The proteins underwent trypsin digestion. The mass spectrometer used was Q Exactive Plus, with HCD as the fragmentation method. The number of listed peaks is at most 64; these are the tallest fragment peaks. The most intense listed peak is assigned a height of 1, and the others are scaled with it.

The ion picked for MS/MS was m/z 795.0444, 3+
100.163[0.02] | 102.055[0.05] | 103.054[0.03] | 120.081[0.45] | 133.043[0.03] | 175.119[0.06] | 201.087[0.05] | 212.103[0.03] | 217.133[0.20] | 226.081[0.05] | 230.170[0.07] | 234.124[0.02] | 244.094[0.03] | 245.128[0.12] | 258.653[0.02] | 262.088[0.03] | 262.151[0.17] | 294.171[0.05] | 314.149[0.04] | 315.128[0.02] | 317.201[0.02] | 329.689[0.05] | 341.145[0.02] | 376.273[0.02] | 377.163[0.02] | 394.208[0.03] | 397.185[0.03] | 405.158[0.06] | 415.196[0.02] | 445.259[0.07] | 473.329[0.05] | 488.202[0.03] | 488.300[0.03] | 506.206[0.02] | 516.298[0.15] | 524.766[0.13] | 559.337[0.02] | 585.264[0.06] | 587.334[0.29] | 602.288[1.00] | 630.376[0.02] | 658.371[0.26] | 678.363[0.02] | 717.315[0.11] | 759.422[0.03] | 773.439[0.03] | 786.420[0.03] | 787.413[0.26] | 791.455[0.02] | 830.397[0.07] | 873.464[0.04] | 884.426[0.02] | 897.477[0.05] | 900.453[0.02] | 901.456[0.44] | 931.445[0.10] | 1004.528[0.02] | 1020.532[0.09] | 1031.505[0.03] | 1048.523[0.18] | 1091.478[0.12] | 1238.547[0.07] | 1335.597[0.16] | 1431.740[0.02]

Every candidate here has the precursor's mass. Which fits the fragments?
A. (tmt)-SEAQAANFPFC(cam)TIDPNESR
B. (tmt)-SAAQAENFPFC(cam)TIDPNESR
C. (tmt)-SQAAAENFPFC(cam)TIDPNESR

(tmt)-SQAAAENFPFC(cam)TIDPNESR, labeled C.

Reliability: confident
Fragment ions: immonium E = 102.055, immonium F = 120.081, immonium C(cam) = 133.043, y1 = 175.119, AE internal = 201.087, PN internal = 212.103, FP-CO internal = 217.133, EN-H2O internal = 226.081, tag ion = 230.170, EN internal = 244.094, FP internal = 245.128, y2 = 262.151, AEN internal = 315.128, b1 = 317.201, PNE internal = 341.145, PFC(cam) internal = 405.158, b2 = 445.259, a3 = 488.300, PFC(cam)T internal = 506.206, b3 = 516.298, a4 = 559.337, y5-NH3 = 585.264, b4 = 587.334, y5 = 602.288, a5 = 630.376, b5 = 658.371, y6 = 717.315, a6 = 759.422, b6 = 787.413, y7 = 830.397, a7 = 873.464, b7-NH3 = 884.426, b7 = 901.456, y8 = 931.445, a8 = 1020.532, b8-NH3 = 1031.505, b8 = 1048.523, y9 = 1091.478, y10 = 1238.547, y11 = 1335.597